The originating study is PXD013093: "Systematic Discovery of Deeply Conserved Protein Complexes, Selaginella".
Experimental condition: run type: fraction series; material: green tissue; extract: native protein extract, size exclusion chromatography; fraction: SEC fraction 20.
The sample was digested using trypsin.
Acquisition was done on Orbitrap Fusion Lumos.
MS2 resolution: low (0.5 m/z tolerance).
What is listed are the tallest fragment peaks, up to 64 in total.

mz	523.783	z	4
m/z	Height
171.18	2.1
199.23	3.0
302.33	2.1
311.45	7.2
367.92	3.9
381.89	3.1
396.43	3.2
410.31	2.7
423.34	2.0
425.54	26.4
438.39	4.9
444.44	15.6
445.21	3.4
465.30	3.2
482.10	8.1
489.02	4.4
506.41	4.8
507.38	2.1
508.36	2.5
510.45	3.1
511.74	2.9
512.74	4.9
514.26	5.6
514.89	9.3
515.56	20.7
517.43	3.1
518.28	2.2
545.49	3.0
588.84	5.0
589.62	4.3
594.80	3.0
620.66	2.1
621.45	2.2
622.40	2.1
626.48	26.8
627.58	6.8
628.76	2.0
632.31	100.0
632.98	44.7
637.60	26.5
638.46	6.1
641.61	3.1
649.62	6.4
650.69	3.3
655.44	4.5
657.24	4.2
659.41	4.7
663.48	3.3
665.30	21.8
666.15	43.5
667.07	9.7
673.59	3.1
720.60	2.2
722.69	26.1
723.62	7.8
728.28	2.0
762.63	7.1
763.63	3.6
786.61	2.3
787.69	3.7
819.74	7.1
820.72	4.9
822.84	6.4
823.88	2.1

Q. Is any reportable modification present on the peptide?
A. No.

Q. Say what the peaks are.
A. 637.60 y11^2, 425.54 y11^3, 666.15 y12^2, 444.44 y12^3, 722.69 y13^2, 482.10 y13^3, 632.31 y17^3, 199.23 b2, 649.62 b6, 762.63 b7, 819.74 b8, 665.30 b13-H2O^2 or y18^3, 650.69 b6 isotope, 763.63 b7 isotope

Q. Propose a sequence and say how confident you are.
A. VVLHSILGPSITEFDHAEK
Probability: 99%

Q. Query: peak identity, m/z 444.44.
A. The m/z 444.44 peak is y12^3, meaning the last 12 residues (GPSITEFDHAEK), charge 3+.